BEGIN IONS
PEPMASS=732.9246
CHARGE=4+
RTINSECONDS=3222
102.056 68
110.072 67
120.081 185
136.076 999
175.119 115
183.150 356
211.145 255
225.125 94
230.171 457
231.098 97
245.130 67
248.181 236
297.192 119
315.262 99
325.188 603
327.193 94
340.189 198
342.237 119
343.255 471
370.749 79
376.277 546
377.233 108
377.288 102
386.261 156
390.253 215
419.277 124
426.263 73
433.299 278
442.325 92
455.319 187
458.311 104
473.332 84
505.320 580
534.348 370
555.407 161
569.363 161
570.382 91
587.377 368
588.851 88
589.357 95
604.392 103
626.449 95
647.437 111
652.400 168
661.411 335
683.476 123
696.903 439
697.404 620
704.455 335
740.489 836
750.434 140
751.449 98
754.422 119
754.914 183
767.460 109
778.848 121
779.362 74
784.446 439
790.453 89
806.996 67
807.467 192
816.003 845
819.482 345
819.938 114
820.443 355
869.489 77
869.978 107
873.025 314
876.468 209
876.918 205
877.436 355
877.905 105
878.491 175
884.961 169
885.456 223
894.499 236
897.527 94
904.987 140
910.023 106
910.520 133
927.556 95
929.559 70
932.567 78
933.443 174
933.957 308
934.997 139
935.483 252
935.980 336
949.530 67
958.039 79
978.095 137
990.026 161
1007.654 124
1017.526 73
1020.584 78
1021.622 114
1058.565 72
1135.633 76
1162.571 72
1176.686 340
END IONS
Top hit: (+229.16)-LVLAGGPLGIM(+15.99)QAVLDHTIPYLHVR (prob. 0.99)
Chemical formula: C132[13C]4H223N34[15N]O34S | Theoretical neutral mass: 2927.6622 Da | Error: +2.4 ppm | Explained intensity: 22% | Protein: Isovaleryl-CoA dehydrogenase, mitochondrial (Ivd, P12007) | Taxon: Rattus norvegicus
Fragment annotation: 110.072 (imm H); 136.076 (imm Y); 175.119 (y1); 230.171 (whole tag); 315.262 (a1); 343.255 (b1); 442.325 (b2); 555.407 (b3); 626.449 (b4); 683.476 (b5); 740.489 (b6); 784.446 (y6); 897.527 (y7); 904.987 (y15 2+); 958.039 (y17-CH4SO 2+); 990.026 (y17 2+); 1007.654 (b9); 1135.633 (y9)

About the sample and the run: The sample under study is from Rattus norvegicus. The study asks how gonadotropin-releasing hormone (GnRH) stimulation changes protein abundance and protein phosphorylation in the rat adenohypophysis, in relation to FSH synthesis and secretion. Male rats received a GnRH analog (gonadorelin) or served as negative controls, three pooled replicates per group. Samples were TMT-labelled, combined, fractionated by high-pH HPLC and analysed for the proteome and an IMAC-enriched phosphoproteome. The peptides result from digestion with trypsin. Spectra were recorded on Q Exactive HF using HCD fragmentation.